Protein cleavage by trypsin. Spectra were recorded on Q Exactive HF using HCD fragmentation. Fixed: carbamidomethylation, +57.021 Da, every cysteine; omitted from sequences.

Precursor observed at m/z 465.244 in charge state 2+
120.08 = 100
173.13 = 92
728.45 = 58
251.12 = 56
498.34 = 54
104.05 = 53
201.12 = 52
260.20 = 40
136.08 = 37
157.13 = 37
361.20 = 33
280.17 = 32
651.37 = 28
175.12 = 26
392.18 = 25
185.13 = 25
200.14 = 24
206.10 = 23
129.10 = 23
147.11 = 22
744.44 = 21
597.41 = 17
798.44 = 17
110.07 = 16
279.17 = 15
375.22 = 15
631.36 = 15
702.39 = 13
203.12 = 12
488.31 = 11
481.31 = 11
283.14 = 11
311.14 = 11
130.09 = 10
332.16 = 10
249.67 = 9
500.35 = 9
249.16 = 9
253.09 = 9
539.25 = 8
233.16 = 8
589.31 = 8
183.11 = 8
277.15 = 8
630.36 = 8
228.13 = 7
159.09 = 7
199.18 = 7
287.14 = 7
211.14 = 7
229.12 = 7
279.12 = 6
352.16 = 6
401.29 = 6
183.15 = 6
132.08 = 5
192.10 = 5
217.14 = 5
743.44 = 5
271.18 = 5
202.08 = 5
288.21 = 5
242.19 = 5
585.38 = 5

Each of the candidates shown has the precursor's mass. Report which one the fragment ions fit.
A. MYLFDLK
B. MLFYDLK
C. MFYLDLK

C, i.e. MFYLDLK. How many b and y ions does each candidate match? 4 for A, 4 for B and 7 for C.

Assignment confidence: 0.99
Fragment annotation: 104.05 = imm. M | 120.08 = imm. F | 129.10 = y1-18 | 130.09 = y1-17 | 136.08 = imm. Y | 147.11 = y1 | 242.19 = y2-18 | 251.12 = a2 | 260.20 = y2 | 279.12 = b2 | 375.22 = y3 | 392.18 = int. YLD | 488.31 = y4 | 539.25 = int. FYLD | 651.37 = y5 | 798.44 = y6